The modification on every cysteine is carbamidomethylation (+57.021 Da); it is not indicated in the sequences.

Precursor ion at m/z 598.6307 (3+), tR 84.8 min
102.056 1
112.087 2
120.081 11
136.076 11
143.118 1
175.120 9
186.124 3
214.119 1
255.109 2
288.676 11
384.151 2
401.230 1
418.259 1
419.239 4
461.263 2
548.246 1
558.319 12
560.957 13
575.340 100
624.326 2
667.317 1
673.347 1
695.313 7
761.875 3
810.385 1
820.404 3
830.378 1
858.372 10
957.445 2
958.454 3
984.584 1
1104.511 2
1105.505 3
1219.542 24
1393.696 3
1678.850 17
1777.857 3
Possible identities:
* DREFFYVFDPFRR, probability 99%
Elemental formula: C86H116N22O21 | Matched intensity: 83% | Bond coverage: 10 of 12 | Protein's organism: Drosophila melanogaster | Observed mass: 1792.870 Da | Order taken from the database: P10-R12
Fragment matches:
575.340,y4
1219.542,b9
1678.850,y12
558.319,y4-NH3
136.076,imm. Y
120.081,imm. F
858.372,b6
175.120,y1
695.313,b5
820.404,y6-NH3
761.875,y11²⁺
1393.696,y10
112.087,imm. R-NH3
255.109,b2-NH3
1104.511,b8
461.263,y3-NH3
957.445,b7
384.151,b3-NH3
102.056,imm. E
401.230,int(PFR)
830.378,a6
548.246,b4
667.317,a5
673.347,y5-NH3
810.385,b12²⁺

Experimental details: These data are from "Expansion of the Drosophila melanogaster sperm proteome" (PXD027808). The sample was obtained from Drosophila melanogaster. The sample: strain: w1118; material: sperm from seminal vesicles; time: 7 days old; medium: cornmeal medium. Digestion: trypsin. Tandem mass spectra were obtained on Q Exactive.